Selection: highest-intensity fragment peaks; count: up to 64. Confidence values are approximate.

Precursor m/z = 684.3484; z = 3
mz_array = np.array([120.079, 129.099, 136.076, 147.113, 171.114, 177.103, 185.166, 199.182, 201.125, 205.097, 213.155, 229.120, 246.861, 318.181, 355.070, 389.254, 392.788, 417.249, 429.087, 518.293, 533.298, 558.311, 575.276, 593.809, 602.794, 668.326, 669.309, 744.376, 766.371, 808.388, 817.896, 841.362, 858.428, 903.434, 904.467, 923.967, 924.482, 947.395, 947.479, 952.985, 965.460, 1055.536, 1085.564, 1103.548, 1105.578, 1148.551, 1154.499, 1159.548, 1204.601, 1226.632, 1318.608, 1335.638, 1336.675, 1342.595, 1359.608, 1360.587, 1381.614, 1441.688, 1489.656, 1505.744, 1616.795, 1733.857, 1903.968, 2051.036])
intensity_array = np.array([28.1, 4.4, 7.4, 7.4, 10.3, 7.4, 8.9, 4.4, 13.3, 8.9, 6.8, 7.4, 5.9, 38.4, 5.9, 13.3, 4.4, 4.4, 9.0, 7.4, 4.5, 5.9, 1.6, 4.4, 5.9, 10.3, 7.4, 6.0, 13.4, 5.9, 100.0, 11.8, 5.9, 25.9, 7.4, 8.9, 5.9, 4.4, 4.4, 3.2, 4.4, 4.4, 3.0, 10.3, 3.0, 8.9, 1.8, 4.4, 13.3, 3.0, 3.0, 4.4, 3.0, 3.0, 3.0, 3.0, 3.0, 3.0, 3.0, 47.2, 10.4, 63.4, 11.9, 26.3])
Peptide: FGIVEGLMTTVHSMTATQK, near certain
PTMs: none | Calculated mass: 2050.0227 Da | Error: +0.3 ppm | Stretches of unproven order: G6-L7, T10-V11, S13-Q18
Annotated peaks: 147.113: y1 +K; 766.371: y7; 903.434: y8 +H; 1103.548: y10 +TV; 1204.601: y11 +T; 1335.638: y12 +M; 668.326: y12^2; 1505.744: y14 +GL; 817.896: y15^2 +E; 1733.857: y16 +V; 923.967: y17^2 +I; 1903.968: y18 +G; 205.097: b2 +FG; 318.181: b3 +I; 417.249: b4 +V; 1318.608: y12-17; 744.376: y14-18^2; 858.428: y16-18^2; 177.103: a2; 389.254: a4; 2051.036: precursor; 171.114: internal GI; 201.125: internal TV; 229.120: internal VE; 120.079: Imm-F

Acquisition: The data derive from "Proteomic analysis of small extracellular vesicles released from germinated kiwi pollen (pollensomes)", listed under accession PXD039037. The sample was obtained from Actinidia chinensis. Recorded for this sample: material: extracellular vesicles from pollen; treatment: germinated pollen; medium: germination medium (10% sucrose, boric acid, calcium nitrate). The digesting enzyme was trypsin. Data acquired on TripleTOF 6600.